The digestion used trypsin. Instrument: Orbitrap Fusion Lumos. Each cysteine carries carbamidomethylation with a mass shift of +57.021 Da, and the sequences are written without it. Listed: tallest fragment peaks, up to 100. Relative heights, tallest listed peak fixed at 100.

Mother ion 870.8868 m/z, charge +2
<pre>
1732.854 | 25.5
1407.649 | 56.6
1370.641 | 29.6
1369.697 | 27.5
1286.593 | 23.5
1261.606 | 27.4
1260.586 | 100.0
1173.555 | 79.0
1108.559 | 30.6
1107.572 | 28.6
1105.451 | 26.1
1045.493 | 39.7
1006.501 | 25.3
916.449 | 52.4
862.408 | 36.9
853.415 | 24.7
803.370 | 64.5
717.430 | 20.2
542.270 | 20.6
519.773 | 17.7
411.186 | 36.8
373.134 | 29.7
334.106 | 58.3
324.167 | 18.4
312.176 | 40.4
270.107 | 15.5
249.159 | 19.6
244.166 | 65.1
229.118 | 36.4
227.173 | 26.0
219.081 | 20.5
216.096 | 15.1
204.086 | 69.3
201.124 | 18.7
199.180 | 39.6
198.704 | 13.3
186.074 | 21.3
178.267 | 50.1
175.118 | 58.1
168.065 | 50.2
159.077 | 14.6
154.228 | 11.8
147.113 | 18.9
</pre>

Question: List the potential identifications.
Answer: DAM[Oxidation]FSGAEINFTEHR - 99%

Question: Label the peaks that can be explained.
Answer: 1260.586 y11, 1173.555 y10, 803.370 y6, 334.106 b3, 175.118 y1, 1407.649 y12, 916.449 y7, 312.176 y2, 1045.493 y8, 542.270 y4, 270.107 b3-CH4SO, 216.096 int SGA, 159.077 a2

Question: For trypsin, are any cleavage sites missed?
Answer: Missed sites: 0.

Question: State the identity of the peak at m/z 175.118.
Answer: The identity of the m/z 175.118 peak is y1: the last residue (R), charge 1+.